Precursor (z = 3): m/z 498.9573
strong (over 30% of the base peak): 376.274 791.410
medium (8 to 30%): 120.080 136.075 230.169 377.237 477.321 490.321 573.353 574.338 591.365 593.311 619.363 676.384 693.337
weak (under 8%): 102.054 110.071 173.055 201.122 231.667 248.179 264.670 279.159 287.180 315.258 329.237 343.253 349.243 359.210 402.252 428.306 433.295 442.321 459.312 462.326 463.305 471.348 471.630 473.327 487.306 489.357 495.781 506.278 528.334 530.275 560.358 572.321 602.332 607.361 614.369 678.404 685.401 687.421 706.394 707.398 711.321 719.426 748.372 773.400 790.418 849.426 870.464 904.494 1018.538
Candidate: [+229.1629]-FIEGDINTK[+229.1629] (secure, 99%)
Precursor error: +0.4 ppm; Matched intensity: 67%; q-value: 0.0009; Observed mass: 1493.850 Da
Marked peaks: 376.274 (y1), 477.321 (y2), 591.365 (y3), 377.237 (b1), 490.321 (b2), 619.363 (b3), 676.384 (b4), 791.410 (b5), 904.494 (b6), 1018.538 (b7), 459.312 (y2-H2O), 573.353 (y3-H2O), 574.338 (y3-NH3), 287.180 (y3-H2O^2+), 687.421 (y4-NH3), 773.400 (b5-H2O), 349.243 (a1), 462.326 (a2), 173.055 (int. GD), 102.054 (immonium E), 120.080 (immonium F), 230.169 (tag ion)

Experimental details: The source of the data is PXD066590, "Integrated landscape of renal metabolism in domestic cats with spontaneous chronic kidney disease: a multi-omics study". The sample was sourced from Felis catus. Proteins were subjected to digestion with trypsin. MS used: Orbitrap Fusion Lumos.